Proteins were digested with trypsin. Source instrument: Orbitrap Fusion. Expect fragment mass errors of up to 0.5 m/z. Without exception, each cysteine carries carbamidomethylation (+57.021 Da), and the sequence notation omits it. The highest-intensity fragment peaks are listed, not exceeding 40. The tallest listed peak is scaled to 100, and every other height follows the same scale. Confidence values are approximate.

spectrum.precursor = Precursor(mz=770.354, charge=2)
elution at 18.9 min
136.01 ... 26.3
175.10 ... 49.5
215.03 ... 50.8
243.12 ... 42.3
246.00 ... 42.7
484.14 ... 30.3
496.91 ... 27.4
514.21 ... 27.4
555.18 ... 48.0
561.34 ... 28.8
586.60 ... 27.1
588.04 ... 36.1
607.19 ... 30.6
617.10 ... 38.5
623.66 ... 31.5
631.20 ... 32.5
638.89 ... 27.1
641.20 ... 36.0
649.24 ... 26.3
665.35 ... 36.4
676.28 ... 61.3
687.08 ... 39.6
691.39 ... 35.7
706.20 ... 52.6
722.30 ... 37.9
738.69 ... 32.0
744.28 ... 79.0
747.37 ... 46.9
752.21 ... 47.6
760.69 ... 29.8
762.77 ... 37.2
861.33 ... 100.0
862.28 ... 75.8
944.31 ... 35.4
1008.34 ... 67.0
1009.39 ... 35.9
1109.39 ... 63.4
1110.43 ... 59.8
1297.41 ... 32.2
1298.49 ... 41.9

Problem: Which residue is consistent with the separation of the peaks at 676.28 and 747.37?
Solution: For a gap of 71.09, the match is alanine (A), with residue mass 71.04.

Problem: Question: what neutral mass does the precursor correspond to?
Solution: 1538.693 Da [(m/z − 1.00728) × 2].

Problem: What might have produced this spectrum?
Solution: ELSTTM[+15.9949]NADESVAR [very strong, 99%]

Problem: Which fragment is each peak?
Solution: 175.10: y1, 215.03: a2, 243.12: b2, 246.00: y2, 514.21: b5-H2O, 555.18: y10++, 561.34: y5, 649.24: y12++, 676.28: y6, 747.37: y7, 861.33: y8, 1008.34: y9, 1009.39: y9 M+1, 1109.39: y10, 1297.41: y12

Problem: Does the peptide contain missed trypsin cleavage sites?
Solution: No.

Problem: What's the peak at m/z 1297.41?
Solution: m/z 1297.41 is identified as y12, representing the last 12 residues (STTMNADESVAR), charge 1+.

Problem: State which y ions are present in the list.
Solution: y1, y2, y5, y6, y7, y8, y9, y10 and y12.

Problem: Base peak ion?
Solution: m/z 861.33 corresponds to y8, i.e. the last 8 residues (NADESVAR), charge 1+.